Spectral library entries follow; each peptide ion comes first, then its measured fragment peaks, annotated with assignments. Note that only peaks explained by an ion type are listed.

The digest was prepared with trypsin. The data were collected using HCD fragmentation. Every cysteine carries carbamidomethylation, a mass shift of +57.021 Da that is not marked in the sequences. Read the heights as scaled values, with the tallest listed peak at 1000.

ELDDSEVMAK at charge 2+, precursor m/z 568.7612
129.102, 325 y1-H2O
130.086, 207 y1-NH3
147.112, 557 y1
215.139, 778 a2
218.149, 859 y2
225.123, 278 b2-H2O
340.150, 158 b3-H2O
349.190, 545 y3
448.258, 278 y4
577.301, 179 y5
664.332, 495 y6
779.359, 441 y7
894.385, 1000 y8
Estimated probability: 0.99

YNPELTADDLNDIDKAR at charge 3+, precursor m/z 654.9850
260.106, 270 b2-H2O
261.087, 421 b2-NH3
278.113, 517 b2
374.251, 258 y3
562.616, 476 y15+++
623.308, 312 y11++
673.831, 542 y12++
730.373, 647 y13++
831.432, 442 y7
843.420, 1000 y15++
944.514, 253 y8
1059.543, 267 y9
1174.568, 387 y10
1245.604, 376 y11
1346.652, 366 y12
Estimated probability: 0.99

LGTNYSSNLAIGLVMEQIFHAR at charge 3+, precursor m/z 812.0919
171.113, 390 b2
175.119, 215 y1
246.156, 190 y2
369.176, 195 b4-NH3
530.284, 240 y4
742.904, 203 y13++
771.430, 244 y6
900.474, 551 y7
943.500, 250 y17++
1025.029, 212 y18++
1031.507, 750 y8
1130.572, 577 y9
1243.660, 243 y10
1300.680, 1000 y11
1413.765, 396 y12
1484.798, 340 y13
Estimated probability: 0.99

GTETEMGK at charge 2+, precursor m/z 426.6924
102.055, 493 E immonium
129.102, 779 y1-H2O
130.086, 307 y1-NH3
131.081, 736 a2
141.066, 495 b2-H2O
147.113, 590 y1
159.076, 624 b2
186.123, 164 y2-H2O
204.134, 931 y2
270.108, 215 b3-H2O
335.174, 814 y3
342.129, 240 int ETE-H2O
360.140, 173 int ETE
417.687, 189 precursor-H2O++
446.207, 250 y4-H2O
464.217, 243 y4
565.265, 1000 y5
676.296, 545 y6-H2O
694.307, 999 y6
Estimated probability: 0.99

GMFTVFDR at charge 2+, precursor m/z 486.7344
120.081, 1000 F immonium
161.074, 401 a2
175.119, 545 y1
189.069, 248 b2
221.128, 154 int FT-CO
231.113, 82 int FT-H2O
249.123, 122 int FT
273.119, 56 y2-NH3
290.146, 55 y2
383.698, 75 y6-H2O++
419.175, 67 b4-H2O
420.187, 100 y3-NH3
437.214, 477 y3
536.282, 640 y4
637.330, 968 y5
766.388, 162 y6-H2O
784.398, 870 y6
Estimated probability: 0.99